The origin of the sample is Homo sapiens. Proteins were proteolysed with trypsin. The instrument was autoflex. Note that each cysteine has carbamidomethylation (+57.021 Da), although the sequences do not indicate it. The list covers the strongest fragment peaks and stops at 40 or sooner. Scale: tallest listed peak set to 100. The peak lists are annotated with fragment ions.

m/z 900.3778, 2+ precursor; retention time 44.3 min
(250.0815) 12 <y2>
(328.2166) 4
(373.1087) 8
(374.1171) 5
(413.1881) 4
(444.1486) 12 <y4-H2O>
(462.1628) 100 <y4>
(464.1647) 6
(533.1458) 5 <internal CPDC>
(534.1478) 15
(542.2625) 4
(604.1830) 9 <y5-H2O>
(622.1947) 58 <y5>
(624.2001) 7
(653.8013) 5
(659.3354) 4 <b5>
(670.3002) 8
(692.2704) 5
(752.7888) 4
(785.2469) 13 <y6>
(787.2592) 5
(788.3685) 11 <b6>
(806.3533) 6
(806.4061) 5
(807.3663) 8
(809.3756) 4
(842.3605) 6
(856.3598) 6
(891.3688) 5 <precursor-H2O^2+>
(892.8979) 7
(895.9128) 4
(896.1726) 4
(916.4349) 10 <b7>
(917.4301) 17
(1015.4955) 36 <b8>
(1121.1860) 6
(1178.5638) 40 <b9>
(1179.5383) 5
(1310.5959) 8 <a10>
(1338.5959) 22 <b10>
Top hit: FVFHQEQVYCPDCA
Confidence: near certain, 99%
Close rivals: nothing close
Mods: only the fixed ones; Formula: C80H110N20O24S2; Monoisotopic mass: 1798.7443 Da; Explained intensity: 69%; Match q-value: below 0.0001; Cleavage: one end was not made by the enzyme; Residues the ladder does not order: F1-Q5, P11-D12, C13-A14